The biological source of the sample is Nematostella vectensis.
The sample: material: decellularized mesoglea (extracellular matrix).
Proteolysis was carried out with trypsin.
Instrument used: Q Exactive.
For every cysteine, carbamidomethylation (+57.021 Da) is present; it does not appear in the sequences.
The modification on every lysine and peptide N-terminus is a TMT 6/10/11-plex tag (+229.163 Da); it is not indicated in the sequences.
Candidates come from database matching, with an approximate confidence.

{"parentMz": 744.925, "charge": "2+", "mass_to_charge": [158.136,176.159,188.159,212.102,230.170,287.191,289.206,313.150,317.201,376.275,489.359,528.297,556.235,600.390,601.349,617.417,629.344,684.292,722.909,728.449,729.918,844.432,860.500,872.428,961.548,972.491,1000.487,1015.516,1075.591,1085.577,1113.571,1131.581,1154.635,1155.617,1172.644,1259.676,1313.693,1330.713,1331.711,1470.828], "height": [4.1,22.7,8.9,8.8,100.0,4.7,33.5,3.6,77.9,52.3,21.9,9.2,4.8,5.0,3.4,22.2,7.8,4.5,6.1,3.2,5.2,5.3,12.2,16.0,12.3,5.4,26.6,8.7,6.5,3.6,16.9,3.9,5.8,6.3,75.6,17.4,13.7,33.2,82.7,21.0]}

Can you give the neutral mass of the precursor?
First m/z − 1.00728, then × 2: 1487.835 Da.

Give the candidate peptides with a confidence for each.
SPNTNEQIK [almost certain, 99%]

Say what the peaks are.
376.275,y1
489.359,y2
617.417,y3
860.500,y5
961.548,y6
1075.591,y7
1172.644,y8
317.201,b1
528.297,b3
629.344,b4
872.428,b6
1000.487,b7
1113.571,b8
600.390,y3-17
728.449,y4-18
1154.635,y8-18
1155.617,y8-17
289.206,a1
601.349,a4
844.432,a6
972.491,a7
1085.577,a8
212.102,internal PN
313.150,internal PNT
556.235,internal PNTNE
684.292,internal PNTNEQ
230.170,whole tag

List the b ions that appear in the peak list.
b1, b3, b4, b6, b7 and b8.

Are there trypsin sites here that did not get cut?
Missed cleavages: none.

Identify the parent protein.
VWFA domain-containing protein (NEMVEDRAFT_v1g207953, A7S7E3), residues 4545 to 4553.

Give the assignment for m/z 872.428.
At m/z 872.428: b6, corresponding to the first 6 residues (SPNTNE), charge 1+.